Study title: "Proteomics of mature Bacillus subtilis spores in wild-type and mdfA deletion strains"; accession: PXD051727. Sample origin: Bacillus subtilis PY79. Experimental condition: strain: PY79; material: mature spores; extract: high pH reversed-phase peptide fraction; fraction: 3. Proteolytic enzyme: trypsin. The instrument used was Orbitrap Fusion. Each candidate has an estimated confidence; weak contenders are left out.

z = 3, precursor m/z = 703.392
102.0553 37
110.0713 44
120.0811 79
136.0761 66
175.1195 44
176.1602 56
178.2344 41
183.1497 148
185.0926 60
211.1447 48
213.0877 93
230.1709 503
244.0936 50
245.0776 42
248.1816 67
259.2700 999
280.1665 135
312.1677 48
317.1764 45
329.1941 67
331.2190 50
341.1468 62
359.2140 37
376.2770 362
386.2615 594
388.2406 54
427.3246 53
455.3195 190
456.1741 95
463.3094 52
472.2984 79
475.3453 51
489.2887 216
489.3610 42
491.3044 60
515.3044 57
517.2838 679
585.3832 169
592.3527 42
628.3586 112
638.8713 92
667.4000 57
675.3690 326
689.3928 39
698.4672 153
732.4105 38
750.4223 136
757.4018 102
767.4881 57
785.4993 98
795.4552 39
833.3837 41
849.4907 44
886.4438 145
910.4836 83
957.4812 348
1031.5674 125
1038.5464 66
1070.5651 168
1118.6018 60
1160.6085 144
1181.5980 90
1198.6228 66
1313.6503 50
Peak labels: 102.0553 = E immonium; 230.1709 = cleaved tag; 331.2190 = a1+; 359.2140 = b1+; 376.2770 = y1+; 472.2984 = b2+; 491.3044 = y2+; 585.3832 = b3+; 592.3527 = y3+; 698.4672 = b4+; 732.4105 = y5-H2O+; 750.4223 = y5+; 767.4881 = b5-H2O+; 785.4993 = b5+; 849.4907 = y6+; 1031.5674 = b7+; 1160.6085 = b8+
Candidates: {"(+229.16)-ELIISMDEVVGTTDK(+229.16)": "99%"}
Elemental formula: C86[13C]8H160N18[15N]2O31S | Intensity explained: 26% | Backbone bonds with an ion: 12 of 14 | Protein: Pyruvate kinase (pyk, P80885) | Position in protein: 89-103